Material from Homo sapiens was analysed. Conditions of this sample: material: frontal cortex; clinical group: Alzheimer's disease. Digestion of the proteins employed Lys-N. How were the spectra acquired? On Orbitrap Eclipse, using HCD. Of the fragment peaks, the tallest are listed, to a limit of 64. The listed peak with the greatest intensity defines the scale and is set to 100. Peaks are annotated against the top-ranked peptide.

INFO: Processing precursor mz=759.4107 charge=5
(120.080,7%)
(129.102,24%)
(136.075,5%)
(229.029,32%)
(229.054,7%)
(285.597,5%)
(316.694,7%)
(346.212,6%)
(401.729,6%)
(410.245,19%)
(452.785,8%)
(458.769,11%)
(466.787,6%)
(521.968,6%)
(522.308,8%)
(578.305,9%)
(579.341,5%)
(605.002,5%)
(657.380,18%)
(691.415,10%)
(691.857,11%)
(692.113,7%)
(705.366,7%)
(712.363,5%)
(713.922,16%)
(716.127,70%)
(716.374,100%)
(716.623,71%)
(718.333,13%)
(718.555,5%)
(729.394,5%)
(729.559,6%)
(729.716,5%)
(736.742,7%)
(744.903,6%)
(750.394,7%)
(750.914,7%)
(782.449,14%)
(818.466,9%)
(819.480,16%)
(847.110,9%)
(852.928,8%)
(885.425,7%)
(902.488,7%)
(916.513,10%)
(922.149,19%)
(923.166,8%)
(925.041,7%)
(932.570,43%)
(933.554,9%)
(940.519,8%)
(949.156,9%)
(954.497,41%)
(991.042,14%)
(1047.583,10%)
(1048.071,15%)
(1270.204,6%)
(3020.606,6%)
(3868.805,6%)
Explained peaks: 316.694 y5²⁺ | 579.341 y10²⁺ | 657.380 y12²⁺ +GV | 713.922 y13²⁺ +L | 782.449 y14²⁺ +H | 521.968 y14³⁺ | 940.519 y17²⁺ +NMA | 991.042 y18²⁺ +T | 1047.583 y19²⁺ +I | 922.149 y25³⁺ | 954.497 y26³⁺ +P | 691.415 b6 | 346.212 b6²⁺ | 819.480 b7 +Q | 410.245 b7²⁺ | 932.570 b8 +I | 466.787 b8²⁺ | 729.394 b13²⁺ | 605.002 b16³⁺ +EII | 401.729 b7-NH3²⁺
Match: KLIQHAQIPPEDSEIITNMAHLGVPIVTDSTLRR
Match confidence: highly likely
Modifications: none
Formula: C166H278N48O51S
Theoretical neutral mass: 3792.0356 Da
Error: -4.9 ppm
Intensity explained: 33%
Bond coverage: 13 of 33
Species: Homo sapiens
Measured neutral mass: 3792.017 Da
Cleavage: one end was not made by the enzyme
Residues the ladder does not order: K1-A6, P10-S13, E14-I15, N18-A20, G23-V24, P25-D29, S30-R34